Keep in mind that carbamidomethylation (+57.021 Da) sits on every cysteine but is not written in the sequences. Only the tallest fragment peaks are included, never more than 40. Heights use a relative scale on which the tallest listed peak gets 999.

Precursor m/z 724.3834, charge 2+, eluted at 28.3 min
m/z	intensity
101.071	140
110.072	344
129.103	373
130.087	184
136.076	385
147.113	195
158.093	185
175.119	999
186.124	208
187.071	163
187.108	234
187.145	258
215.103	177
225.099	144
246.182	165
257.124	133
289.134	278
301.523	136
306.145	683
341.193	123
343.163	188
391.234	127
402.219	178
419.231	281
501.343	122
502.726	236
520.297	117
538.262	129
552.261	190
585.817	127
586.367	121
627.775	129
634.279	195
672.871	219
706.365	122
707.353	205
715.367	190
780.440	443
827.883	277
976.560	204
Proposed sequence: HSVEHEIDGVVVK (secure)
Modifications: none
Molecular formula: C63H102N18O21
Monoisotopic mass: 1446.7467 Da
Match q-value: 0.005
Protein: DNA ligase (ligA, A0ABY6IFE1)
Protein positions: 285-297
Interpreted peaks: y1 at 147.11; y2 at 246.18; y5 at 501.34; b2 at 225.10; b9^2+ at 502.73; b10^2+ at 552.26; y1-H2O at 129.10; y1-NH3 at 130.09; immonium H at 110.07

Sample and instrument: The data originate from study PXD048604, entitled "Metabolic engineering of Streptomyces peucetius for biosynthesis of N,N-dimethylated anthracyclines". Sample organism: Streptomyces peucetius subsp. caesius. The industrial Streptomyces peucetius strain G001 was engineered with aclarubicin and rhodomycin pathway genes and a dnrS deletion to produce N,N-dimethylated anthracyclines. Label-free quantitative proteomics of the engineered strain MAG304, grown in E1 medium and harvested after 2, 3 or 4 days, was used to check whether the P450 DoxA is abundant enough. The protein sample was treated with trypsin for digestion. Fragmentation was carried out by HCD, with Q Exactive HF as the instrument.